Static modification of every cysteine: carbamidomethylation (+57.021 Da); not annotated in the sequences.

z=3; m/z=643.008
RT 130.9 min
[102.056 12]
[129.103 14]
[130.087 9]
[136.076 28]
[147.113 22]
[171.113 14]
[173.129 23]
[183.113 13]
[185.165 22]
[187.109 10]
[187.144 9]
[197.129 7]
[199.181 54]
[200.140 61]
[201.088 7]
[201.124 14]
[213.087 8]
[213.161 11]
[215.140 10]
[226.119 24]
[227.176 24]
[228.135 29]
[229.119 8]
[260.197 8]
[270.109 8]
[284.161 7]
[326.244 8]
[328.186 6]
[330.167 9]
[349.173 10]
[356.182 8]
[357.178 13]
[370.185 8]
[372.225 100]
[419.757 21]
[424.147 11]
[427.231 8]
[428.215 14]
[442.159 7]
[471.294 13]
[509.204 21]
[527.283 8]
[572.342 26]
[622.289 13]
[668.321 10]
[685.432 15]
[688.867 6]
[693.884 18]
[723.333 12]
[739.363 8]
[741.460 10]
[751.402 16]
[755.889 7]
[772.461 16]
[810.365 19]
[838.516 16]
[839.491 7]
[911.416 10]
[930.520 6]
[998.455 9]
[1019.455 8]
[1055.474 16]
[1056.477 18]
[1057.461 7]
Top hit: LLN(deam)GPGDVETGTSITVPQK [almost certain]
Molecular formula: C83H139N21O31
Calculated monoisotopic mass: 1925.9946 Da
Explained intensity: 35%
Cleavages seen: 9 of 18
Taxon: Homo sapiens
Residues the ladder does not order: N3-D7, V8-T10, G11-T12, P17-Q18
Fragment ions: y3 (372.225) | a2 (199.181) | y5 (572.342) | b2 (227.176) | y1 (147.113) | y7 (772.461) | y6 (685.432) | y1-H2O (129.103) | y4 (471.294) | imm E (102.056) | b7 (668.321) | y1-NH3 (130.087) | int VET (330.167) | int N(deam)GP (270.109) | y15-H2O^2 (755.889) | y9 (930.520)
Probable second peptide in the scan: NLEAVETLGSTSTICSDK (3+, m/z 642.31): b2 (228.135) | y3 (349.173) | b3 (357.178) | b4 (428.215) | y4 (509.204) | b5 (527.283) | y5 (622.289) | y6 (723.333) | y7 (810.365) | y8 (911.416) | y9 (998.455) | y10 (1055.474)

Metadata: This sample is of Homo sapiens origin. Sample details: material: colorectal tissue, microdissected cells (FFPE); clinical group: adenoma. For digestion, trypsin was used. MS2 fragmentation method: HCD.